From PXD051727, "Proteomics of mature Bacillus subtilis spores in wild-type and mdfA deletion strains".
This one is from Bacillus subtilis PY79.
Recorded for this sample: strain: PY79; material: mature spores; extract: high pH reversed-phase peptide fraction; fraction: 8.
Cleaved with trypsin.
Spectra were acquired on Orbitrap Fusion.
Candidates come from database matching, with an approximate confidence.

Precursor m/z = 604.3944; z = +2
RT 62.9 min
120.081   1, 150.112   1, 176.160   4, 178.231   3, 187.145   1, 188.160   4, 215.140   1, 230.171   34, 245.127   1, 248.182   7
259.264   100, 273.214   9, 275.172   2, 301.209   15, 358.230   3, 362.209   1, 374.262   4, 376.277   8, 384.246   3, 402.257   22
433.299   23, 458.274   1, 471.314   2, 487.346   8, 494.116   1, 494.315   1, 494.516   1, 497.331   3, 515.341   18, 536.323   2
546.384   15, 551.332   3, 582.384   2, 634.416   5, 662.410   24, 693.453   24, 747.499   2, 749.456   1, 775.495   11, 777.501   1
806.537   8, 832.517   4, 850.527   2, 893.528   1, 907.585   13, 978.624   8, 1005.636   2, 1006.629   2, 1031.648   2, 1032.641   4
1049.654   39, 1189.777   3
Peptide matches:
1) [TMT6plex]-ATIFLGK[TMT6plex] (99%)
Theoretical neutral mass: 1206.7742 Da; Intensity explained: 56%; Bond coverage: 6 of 6; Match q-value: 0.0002; Protein match: Uncharacterized protein YfkD (yfkD, O34579); Position in protein: 97-103; Taxon: Bacillus subtilis
Interpreted peaks: 120.081 is imm. F, 187.145 is int. TI-28, 215.140 is int. TI, 230.171 is cleaved tag, 273.214 is a1, 301.209 is b1, 362.209 is int. TIF, 374.262 is a2, 376.277 is y1, 384.246 is b2-18, 402.257 is b2, 433.299 is y2, 487.346 is a3, 497.331 is b3-18, 515.341 is b3, 546.384 is y3, 634.416 is a4, 662.410 is b4, 693.453 is y4, 747.499 is a5, 775.495 is b5, 806.537 is y5, 832.517 is b6, 907.585 is y6